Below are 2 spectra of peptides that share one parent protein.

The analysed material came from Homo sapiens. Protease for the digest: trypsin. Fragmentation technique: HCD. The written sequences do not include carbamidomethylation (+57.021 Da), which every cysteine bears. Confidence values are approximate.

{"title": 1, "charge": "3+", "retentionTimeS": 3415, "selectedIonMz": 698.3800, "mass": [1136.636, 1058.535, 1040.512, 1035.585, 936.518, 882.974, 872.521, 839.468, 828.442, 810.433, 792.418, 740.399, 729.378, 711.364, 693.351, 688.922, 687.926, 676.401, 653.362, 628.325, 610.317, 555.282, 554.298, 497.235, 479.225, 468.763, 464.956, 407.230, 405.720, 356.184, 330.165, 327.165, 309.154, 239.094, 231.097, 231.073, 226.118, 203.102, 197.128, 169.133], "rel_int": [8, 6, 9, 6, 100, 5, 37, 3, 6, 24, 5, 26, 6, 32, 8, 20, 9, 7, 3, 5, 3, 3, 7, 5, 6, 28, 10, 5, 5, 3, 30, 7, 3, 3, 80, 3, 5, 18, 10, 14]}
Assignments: internal VP-CO (169.133) | internal VP (197.128) | a2 (203.102) | internal PGA (226.118) | b2 (231.097) | internal PGAT (327.165) | b3 (330.165) | y3 (407.230) | y8++ (468.763) | y4 (554.298) | y5 (653.362) | y6-CH4SO (676.401) | y6 (740.399) | y7 (839.468) | y8-CH4SO (872.521) | y8 (936.518) | y9 (1035.585) | b11-H2O (1040.512) | b11 (1058.535) | y10 (1136.636)
Assignment: TEVPGATSTLTVPVSVFM(+15.99)LK
ID confidence: confident, 99%

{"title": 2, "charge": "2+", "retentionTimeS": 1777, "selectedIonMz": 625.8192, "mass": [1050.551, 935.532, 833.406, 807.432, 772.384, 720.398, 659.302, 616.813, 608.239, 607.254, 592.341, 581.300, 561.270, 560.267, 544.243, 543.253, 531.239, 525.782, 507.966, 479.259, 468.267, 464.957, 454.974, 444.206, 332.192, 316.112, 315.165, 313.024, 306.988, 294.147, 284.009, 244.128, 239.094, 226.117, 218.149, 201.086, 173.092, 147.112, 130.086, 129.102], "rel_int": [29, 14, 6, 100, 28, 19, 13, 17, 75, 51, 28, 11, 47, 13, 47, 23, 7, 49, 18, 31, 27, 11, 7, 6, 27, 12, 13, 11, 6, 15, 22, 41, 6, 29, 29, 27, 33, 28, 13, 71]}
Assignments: y1-H2O (129.102) | y1-NH3 (130.086) | y1 (147.112) | a2 (173.092) | b2 (201.086) | y2 (218.149) | internal DK (244.128) | y3-NH3 (315.165) | b3 (316.112) | y3 (332.192) | b4 (444.206) | y8++ (468.267) | y4 (479.259) | y9++ (525.782) | b5 (531.239) | y10-H2O++ (581.300) | y5 (592.341) | precursor-H2O++ (616.813) | b6 (659.302) | y6 (720.398) | b7 (772.384) | y7 (807.432) | y8 (935.532) | y9 (1050.551)
Assignment: AEDKSQLFNAK
ID confidence: confident, 99%

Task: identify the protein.
Protein FAM171B (FAM171B, Q6P995).

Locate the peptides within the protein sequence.
TEVPGATSTLTVPVSVFMLK (67-86), AEDKSQLFNAK (421-431).

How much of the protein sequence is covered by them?
Coverage = 31/826 residues = 4%.